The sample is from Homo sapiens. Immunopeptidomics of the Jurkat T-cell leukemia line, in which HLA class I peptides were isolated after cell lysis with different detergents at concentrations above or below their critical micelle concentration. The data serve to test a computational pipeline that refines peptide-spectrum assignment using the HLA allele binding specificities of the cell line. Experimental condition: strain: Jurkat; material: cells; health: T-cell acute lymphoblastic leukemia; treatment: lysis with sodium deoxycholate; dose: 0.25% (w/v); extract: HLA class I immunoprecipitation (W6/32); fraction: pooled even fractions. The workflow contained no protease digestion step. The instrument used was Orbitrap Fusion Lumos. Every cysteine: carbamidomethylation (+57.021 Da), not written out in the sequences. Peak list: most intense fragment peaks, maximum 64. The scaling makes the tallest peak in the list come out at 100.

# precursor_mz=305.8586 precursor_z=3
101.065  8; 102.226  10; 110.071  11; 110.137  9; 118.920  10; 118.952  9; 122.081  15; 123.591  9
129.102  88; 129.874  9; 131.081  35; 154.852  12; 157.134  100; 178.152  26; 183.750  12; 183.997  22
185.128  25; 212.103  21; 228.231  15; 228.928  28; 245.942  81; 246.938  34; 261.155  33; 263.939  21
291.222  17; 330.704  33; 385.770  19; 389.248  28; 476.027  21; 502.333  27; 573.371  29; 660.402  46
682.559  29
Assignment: ALASALKNK
Probability correct: 99%
Theoretical neutral mass: 914.5549 Da
Precursor mass error: -1.0 ppm
Matched intensity: 50%
Cleavages seen: 6 of 8
From protein: Guanine nucleotide-binding protein-like 3-like protein (GNL3L, Q9NVN8)
Protein's organism: Homo sapiens
Observed mass: 914.554 Da
Ion assignments: 129.102 [y1-H2O] | 131.081 [y2²⁺] | 157.134 [a2] | 185.128 [b2] | 261.155 [y2] | 330.704 [y6²⁺] | 389.248 [y3] | 502.333 [y4] | 573.371 [y5] | 660.402 [y6]